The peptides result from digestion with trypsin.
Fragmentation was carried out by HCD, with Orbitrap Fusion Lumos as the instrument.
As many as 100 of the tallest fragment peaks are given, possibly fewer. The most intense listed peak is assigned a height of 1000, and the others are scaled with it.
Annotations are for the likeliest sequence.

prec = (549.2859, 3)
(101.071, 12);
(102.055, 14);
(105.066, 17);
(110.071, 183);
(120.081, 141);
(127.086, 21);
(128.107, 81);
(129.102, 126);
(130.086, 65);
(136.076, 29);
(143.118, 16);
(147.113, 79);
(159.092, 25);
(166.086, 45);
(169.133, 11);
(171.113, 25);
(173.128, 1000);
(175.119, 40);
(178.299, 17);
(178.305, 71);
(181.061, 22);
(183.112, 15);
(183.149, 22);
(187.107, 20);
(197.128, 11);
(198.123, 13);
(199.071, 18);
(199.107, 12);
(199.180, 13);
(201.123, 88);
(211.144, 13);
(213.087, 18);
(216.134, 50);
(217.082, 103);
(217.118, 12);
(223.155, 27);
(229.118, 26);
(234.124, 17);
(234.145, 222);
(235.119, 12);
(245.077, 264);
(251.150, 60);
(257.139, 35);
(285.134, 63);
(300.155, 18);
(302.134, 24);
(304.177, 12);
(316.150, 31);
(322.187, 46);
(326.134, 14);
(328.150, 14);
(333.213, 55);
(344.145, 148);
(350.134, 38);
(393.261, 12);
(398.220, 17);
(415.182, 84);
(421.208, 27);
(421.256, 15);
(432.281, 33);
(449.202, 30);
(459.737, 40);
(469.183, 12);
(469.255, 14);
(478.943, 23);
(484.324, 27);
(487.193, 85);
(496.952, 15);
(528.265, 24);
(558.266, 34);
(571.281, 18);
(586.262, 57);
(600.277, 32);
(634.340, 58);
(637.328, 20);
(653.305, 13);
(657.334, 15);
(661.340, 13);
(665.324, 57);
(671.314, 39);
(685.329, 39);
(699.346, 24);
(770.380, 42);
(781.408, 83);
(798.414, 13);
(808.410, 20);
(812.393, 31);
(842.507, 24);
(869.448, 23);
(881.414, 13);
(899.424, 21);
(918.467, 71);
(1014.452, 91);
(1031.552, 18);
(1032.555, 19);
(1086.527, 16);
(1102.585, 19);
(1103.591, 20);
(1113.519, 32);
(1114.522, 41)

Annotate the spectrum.
147.113 y1 +K, 234.145 y2 +S, 333.213 y3 +V, 432.281 y4 +V, 634.340 y6 +SD, 781.408 y7 +F, 918.467 y8 +H, 459.737 y8++, 1031.552 y9 +L, 1102.585 y10 +A, 201.123 b2 +SI, 316.150 b3 +D, 129.102 y1-H2O, 130.086 y1-NH3, 216.134 y2-H2O, 217.118 y2-NH3, 183.112 b2-H2O, 173.128 a2, 143.118 internal VA-CO, 171.113 internal VA, 187.107 internal VS, 217.082 internal DE-CO, 223.155 internal LH-CO, 229.118 internal ID, 245.077 internal DE, 251.150 internal LH, 257.139 internal HF-CO, 285.134 internal HF, 300.155 internal EVA, 302.134 internal SDV, 322.187 internal ALH, 326.134 internal DEV-H2O, 344.145 internal DEV, 350.134 internal FSD, 398.220 internal LHF, 415.182 internal DEVA, 421.256 internal VALH, 449.202 internal FSDV, 469.255 internal ALHF, 487.193 internal HFSD, 102.055 E immonium, 110.071 H immonium, 120.081 F immonium, 1032.555 y9 13C, 1103.591 y10 13C

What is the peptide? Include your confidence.
SIDEVALHFSDVVSK
Conf.: 0.99

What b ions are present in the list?
b2 and b3.

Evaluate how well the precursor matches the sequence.
The error is 0.0 ppm relative to the theoretical m/z of 549.2859.